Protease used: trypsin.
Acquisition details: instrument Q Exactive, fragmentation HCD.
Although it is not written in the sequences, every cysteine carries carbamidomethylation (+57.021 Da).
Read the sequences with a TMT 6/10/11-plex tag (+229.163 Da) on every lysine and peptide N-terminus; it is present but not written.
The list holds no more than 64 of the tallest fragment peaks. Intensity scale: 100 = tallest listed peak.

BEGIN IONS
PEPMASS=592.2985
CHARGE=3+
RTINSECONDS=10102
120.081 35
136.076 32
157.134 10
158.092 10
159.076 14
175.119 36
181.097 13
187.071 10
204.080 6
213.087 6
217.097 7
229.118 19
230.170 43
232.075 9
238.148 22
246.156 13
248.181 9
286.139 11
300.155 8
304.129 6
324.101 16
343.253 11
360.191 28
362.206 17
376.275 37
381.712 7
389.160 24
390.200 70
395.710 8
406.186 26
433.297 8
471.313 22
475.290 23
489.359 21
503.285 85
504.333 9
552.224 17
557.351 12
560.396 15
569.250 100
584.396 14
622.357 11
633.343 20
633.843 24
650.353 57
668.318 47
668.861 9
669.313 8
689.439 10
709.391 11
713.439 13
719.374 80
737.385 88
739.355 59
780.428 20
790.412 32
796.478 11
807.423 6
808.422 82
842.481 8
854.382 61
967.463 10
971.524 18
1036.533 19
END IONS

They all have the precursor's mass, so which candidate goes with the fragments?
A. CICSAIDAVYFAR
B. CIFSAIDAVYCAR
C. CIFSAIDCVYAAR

B
How many b and y ions match? 4 for A, 14 for B and 11 for C.

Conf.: 0.99
What each peak is: 175.119 [y1 +R] | 246.156 [y2 +A] | 406.186 [y3 +C] | 569.250 [y4 +Y] | 668.318 [y5 +V] | 739.355 [y6 +A] | 854.382 [y7 +D] | 967.463 [y8 +I] | 390.200 [b1 +C] | 503.285 [b2 +I] | 650.353 [b3 +F] | 737.385 [b4 +S] | 808.422 [b5 +A] | 1036.533 [b7 +ID] | 158.092 [y1-NH3] | 389.160 [y3-NH3] | 552.224 [y4-NH3] | 719.374 [b4-H2O] | 790.412 [b5-H2O] | 362.206 [a1] | 475.290 [a2] | 622.357 [a3] | 709.391 [a4] | 780.428 [a5] | 159.076 [internal-SA] | 187.071 [internal-DA] | 204.080 [internal-CA-CO] | 229.118 [internal-ID] | 232.075 [internal-CA] | 286.139 [internal-DAV] | 300.155 [internal-AID] | 324.101 [internal-YC] | 120.081 [imm F] | 136.076 [imm Y] | 230.170 [whole tag]